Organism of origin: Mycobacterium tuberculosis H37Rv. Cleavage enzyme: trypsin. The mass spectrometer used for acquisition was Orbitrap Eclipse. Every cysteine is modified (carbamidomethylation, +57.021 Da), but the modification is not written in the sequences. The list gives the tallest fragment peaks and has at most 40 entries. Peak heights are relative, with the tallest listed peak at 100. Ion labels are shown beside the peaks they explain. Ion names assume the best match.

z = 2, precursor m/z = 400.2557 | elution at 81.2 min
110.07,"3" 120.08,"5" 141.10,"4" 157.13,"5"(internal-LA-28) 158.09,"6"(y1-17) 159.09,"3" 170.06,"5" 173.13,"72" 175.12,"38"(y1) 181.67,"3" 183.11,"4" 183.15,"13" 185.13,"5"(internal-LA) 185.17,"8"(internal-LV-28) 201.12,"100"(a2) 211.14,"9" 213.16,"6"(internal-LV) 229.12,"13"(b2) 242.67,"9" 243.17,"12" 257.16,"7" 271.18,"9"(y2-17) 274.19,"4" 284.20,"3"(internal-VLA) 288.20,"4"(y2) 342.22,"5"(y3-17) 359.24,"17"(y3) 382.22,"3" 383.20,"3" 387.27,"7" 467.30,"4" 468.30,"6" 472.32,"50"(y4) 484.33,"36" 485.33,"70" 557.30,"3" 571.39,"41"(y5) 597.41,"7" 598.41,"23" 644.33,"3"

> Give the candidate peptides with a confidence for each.
DLVLALR (prob. 99%)

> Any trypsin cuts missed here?
None present.